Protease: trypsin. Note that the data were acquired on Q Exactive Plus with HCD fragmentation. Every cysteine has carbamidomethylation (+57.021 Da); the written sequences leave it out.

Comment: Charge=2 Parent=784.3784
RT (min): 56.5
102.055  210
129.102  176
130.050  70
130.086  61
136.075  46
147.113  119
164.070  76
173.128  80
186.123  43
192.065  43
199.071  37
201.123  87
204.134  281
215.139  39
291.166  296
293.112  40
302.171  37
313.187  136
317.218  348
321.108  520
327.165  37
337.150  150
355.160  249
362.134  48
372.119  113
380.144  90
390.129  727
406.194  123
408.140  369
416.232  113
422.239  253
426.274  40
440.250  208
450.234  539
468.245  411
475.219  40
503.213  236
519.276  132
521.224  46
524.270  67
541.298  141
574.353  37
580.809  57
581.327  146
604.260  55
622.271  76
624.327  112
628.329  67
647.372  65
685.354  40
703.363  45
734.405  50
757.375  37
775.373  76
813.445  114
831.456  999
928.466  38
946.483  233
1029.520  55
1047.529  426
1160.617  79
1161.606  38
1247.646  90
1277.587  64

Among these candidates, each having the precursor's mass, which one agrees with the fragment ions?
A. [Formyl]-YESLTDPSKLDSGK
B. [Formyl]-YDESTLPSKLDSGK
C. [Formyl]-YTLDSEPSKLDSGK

Choice A, [Formyl]-YESLTDPSKLDSGK.

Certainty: 90%
Explained peaks:
  102.06 immonium E
  129.10 y1-H2O
  130.09 y1-NH3
  136.08 immonium Y
  147.11 y1
  164.07 a1
  173.13 int SL-CO
  186.12 y2-H2O
  192.07 b1
  201.12 int SL
  204.13 y2
  215.14 int LT
  291.17 y3
  293.11 a2
  302.17 int SLT
  313.19 int PSK
  321.11 b2
  380.14 a3
  390.13 b3-H2O
  406.19 y4
  408.14 b3
  416.23 y8 2+
  503.21 b4-H2O
  519.28 y5
  521.22 b4
  524.27 y10 2+
  541.30 int PSKLD
  580.81 y11 2+
  604.26 b5-H2O
  622.27 b5
  624.33 y12 2+
  628.33 int PSKLDS
  647.37 y6
  734.41 y7
  775.37 precursor-H2O 2+
  813.45 y8-H2O
  831.46 y8
  928.47 y9-H2O
  946.48 y9
  1029.52 y10-H2O
  1047.53 y10
  1160.62 y11
  1247.65 y12
  1277.59 b11